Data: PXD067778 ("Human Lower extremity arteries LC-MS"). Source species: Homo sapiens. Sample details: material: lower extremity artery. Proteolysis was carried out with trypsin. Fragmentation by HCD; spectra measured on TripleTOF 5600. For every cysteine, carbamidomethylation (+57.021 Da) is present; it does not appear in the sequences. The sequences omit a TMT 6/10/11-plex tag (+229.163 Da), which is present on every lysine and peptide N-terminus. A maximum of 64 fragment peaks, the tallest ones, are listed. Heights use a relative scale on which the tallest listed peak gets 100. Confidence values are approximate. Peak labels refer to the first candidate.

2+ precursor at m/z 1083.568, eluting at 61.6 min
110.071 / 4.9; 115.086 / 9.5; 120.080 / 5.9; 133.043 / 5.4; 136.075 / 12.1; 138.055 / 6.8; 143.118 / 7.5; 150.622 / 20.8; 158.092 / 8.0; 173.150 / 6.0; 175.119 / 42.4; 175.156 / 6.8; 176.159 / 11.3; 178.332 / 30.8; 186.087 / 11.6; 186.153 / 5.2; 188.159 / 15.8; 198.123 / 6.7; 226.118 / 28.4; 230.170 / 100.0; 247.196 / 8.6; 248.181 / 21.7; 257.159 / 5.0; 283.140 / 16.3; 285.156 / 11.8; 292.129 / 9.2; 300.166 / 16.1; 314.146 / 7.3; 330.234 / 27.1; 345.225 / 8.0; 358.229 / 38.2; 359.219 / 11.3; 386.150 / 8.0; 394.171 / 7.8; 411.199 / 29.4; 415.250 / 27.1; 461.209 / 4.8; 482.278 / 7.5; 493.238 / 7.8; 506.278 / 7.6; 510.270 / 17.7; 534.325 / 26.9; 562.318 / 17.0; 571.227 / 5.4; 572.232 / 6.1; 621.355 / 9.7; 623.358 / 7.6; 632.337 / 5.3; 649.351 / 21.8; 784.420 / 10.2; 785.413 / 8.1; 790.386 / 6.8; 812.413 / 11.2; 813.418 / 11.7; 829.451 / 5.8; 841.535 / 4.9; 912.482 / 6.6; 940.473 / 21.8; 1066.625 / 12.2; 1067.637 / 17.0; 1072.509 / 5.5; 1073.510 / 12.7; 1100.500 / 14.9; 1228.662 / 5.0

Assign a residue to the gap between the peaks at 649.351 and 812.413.
Peak-to-peak difference 163.062; matches tyrosine (Y), residue mass 163.063.

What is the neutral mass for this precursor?
From (m/z − 1.00728) × 2 we get 2165.121 Da.

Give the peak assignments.
120.080 F immonium
133.043 C(cam) immonium
136.075 Y immonium
158.092 y1-NH3
175.119 y1
230.170 tag ion
257.159 y2-NH3
283.140 int. PQG
285.156 int. GQV
292.129 int. GFS
314.146 int. QGQ
330.234 a1
345.225 y3
358.229 b1
386.150 int. QCP
411.199 int. PQGQ
415.250 b2
510.270 int. PQGQV
534.325 a3
562.318 b3
621.355 a4
649.351 b4
784.420 a5
812.413 b5
813.418 b5 13C
912.482 a6
940.473 b6
1072.509 a7
1100.500 b7

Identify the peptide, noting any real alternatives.
QGFSYQCPQGQVIVAVR
Reliability: near certain